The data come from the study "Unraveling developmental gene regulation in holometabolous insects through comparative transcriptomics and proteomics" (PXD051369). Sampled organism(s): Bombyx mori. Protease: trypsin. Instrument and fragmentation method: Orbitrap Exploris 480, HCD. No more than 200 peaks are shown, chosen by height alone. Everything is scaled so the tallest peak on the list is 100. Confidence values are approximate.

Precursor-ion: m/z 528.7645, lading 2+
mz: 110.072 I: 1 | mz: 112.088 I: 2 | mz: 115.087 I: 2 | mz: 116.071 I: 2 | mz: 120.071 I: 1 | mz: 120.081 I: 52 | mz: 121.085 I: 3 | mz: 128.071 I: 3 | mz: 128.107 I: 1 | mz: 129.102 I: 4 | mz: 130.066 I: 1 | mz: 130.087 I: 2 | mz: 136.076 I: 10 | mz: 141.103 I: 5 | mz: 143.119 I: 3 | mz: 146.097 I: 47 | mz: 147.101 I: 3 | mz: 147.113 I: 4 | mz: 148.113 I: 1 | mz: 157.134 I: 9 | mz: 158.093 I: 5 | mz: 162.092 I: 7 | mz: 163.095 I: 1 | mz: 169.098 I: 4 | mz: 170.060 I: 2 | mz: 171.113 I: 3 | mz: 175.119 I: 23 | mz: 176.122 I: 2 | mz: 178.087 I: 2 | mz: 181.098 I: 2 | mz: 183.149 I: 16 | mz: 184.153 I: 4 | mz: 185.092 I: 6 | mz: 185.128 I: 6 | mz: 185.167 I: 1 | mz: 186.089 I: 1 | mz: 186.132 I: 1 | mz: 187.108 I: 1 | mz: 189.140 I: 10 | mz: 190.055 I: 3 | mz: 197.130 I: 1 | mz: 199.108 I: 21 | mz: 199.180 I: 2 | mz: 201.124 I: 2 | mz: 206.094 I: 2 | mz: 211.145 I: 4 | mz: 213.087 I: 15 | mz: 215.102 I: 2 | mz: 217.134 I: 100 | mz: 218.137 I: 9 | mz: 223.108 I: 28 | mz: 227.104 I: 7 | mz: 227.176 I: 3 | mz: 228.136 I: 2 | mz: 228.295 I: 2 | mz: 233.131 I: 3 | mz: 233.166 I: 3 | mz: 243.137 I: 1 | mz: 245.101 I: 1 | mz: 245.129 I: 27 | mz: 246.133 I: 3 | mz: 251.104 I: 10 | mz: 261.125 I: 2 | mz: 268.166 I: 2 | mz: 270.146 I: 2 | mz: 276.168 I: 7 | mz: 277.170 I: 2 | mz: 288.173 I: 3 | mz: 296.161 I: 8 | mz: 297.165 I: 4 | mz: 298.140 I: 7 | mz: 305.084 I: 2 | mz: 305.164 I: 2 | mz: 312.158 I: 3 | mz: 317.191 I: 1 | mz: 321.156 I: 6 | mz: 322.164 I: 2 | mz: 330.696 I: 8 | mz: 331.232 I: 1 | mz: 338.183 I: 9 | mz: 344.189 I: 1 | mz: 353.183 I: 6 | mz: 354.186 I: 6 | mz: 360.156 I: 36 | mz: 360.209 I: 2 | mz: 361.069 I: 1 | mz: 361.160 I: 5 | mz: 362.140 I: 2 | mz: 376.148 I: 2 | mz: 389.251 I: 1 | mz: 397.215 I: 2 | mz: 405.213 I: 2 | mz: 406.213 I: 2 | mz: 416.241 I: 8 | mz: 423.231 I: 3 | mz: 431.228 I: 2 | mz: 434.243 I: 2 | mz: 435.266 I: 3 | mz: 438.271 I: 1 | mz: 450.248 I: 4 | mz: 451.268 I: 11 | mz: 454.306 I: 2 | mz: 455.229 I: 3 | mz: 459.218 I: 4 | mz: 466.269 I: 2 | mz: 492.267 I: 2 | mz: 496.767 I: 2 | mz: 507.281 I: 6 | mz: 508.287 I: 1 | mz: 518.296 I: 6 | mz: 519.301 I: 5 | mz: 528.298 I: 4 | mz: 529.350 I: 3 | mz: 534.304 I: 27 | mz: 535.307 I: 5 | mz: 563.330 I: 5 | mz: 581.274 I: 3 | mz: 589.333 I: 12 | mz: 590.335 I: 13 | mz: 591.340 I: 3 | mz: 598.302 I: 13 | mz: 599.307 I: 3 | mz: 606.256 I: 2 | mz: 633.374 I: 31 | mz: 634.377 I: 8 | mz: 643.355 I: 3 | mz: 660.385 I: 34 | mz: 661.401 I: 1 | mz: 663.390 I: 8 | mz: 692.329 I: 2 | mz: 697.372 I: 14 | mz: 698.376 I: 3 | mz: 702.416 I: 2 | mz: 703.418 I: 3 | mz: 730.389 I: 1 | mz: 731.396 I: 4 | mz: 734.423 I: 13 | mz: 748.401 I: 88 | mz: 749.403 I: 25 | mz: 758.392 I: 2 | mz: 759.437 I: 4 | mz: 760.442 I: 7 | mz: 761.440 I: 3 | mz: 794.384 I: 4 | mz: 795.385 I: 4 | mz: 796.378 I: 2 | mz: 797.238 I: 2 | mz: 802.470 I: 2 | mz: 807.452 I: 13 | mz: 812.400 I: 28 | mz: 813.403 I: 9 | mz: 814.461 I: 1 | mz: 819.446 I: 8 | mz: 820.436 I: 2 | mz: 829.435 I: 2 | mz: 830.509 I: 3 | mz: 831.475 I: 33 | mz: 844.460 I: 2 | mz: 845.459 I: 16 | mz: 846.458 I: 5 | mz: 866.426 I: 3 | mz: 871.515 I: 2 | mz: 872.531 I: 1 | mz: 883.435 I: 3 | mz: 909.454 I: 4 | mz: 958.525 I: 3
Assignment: [Delta:H(2)C(2)]-FADVM[Oxidation]IYR
Reliability: 85%
Also possible: other 15%
Calculated mass: 1055.5110 Da; Precursor error: +3.3 ppm; Explained intensity: 52%; Bond coverage: 7 of 7; Stretches of unproven order: none
Ion assignments: 112.088 (R-NH3 immonium), 120.081 (F immonium), 121.085 (F immonium isotope), 136.076 (Y immonium), 146.097 (a1), 147.101 (a1 isotope), 158.093 (y1-NH3), 175.119 (y1), 176.122 (y1 isotope), 217.134 (a2), 218.137 (a2 isotope), 245.129 (b2), 246.133 (b2 isotope), 321.156 (y2-NH3), 338.183 (y2), 360.156 (b3), 361.160 (b3 isotope), 362.140 (internal DVM[Oxidation]), 434.243 (y3-NH3), 451.268 (y3), 496.767 (p-CH4SO 2+), 534.304 (y4-CH4SO), 535.307 (y4-CH4SO isotope), 581.274 (y4-NH3), 598.302 (y4), 599.307 (y4 isotope), 606.256 (b5), 633.374 (y5-CH4SO), 634.377 (y5-CH4SO isotope), 697.372 (y5), 698.376 (y5 isotope), 748.401 (y6-CH4SO), 749.403 (y6-CH4SO isotope), 794.384 (y6-H2O), 795.385 (y6-H2O isotope), 812.400 (y6), 813.403 (y6 isotope), 883.435 (y7)